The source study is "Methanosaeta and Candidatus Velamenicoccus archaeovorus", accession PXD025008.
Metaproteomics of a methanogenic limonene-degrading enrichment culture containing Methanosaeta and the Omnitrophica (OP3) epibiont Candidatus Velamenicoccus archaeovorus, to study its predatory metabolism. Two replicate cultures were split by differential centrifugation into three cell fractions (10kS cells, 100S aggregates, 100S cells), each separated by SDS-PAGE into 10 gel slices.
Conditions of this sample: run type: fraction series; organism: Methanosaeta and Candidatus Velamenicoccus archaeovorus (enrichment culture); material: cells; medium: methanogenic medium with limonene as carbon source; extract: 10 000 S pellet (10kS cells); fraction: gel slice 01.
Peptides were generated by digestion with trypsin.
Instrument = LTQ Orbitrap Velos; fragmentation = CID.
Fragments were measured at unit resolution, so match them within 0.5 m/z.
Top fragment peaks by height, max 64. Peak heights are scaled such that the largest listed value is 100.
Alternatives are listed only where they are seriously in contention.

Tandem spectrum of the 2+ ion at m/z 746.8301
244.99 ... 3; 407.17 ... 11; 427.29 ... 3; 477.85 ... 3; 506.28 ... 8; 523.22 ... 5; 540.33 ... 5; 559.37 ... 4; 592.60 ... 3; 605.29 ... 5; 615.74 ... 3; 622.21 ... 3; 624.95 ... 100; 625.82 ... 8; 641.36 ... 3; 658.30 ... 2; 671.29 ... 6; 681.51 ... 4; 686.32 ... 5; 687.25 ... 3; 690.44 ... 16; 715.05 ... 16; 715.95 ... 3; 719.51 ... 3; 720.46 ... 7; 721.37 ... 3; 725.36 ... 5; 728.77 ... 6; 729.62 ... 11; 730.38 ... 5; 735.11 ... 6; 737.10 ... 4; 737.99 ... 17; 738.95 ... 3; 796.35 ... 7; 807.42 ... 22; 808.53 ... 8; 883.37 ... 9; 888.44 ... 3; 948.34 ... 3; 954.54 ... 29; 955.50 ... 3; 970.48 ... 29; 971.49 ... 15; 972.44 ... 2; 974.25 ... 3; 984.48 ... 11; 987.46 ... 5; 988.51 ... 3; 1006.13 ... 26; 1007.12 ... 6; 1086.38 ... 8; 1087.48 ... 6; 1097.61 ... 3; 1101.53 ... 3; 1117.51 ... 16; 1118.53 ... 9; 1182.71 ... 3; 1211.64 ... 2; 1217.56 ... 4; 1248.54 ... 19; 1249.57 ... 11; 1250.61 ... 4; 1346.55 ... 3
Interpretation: LMMM[Oxidation]YSDVVMEK
How sure: fairly high, 90%
Not ruled out: LMM[Oxidation]MYSDVVMEK, very low, 10%
Molecular formula: C63H105N13O20S4; Precursor mass error: -1.7 ppm; Intensity explained: 61%; Bond coverage: 11 of 11; Neutral mass: 1491.646 Da
Peak identities (first sequence):
407.17	y(3)
506.28	y(4)
523.22	b(4)
559.37	y(9)^2+
605.29	y(5)
624.95	y(10)^2+
658.30	a(5)
686.32	b(5)
687.25	b(5) isotope
690.44	y(11)^2+
720.46	y(6)
721.37	y(6) isotope
737.99	precursor-H2O^2+
807.42	y(7)
808.53	y(7) isotope
888.44	b(7)
970.48	y(8)
971.49	y(8) isotope
987.46	b(8)
988.51	b(8) isotope
1086.38	b(9)
1087.48	b(9) isotope
1117.51	y(9)
1118.53	y(9) isotope
1217.56	b(10)
1248.54	y(10)
1249.57	y(10) isotope
1346.55	b(11)